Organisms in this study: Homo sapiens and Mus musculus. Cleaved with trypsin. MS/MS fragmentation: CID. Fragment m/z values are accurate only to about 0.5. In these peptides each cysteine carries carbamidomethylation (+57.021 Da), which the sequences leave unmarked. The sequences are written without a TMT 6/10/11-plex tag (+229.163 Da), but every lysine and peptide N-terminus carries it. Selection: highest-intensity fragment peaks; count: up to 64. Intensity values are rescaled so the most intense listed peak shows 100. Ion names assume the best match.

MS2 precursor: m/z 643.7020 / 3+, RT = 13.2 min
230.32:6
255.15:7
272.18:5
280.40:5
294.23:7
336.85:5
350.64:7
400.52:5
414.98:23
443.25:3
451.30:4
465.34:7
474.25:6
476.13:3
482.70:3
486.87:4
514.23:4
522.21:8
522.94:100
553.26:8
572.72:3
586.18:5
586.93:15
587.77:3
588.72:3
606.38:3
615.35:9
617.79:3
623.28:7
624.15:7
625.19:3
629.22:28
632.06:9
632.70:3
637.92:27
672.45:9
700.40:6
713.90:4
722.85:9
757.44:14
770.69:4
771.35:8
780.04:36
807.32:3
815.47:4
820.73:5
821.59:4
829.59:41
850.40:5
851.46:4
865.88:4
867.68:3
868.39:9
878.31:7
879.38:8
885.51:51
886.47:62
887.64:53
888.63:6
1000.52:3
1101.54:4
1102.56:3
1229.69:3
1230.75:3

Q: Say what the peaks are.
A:
- 272.18: y_2
- 586.18: y_5
- 757.44: y_7
- 885.51: y_8
- 443.25: y_8^2
- 1000.52: y_9
- 1101.54: y_10
- 414.98: b_3^2
- 465.34: b_4^2
- 522.94: b_5^2
- 586.93: b_6^2
- 722.85: b_9^2
- 780.04: b_10^2
- 829.59: b_11^2
- 255.15: y_2-17
- 868.39: y_8-17
- 615.35: y_11^2 or b_7^2
- 771.35: b_10-18^2 or b_10-17^2
- 637.92: precursor-18^3
- 1102.56: y_10 iso1

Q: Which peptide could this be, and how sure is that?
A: KIQTDQGNTNVPR (almost certain)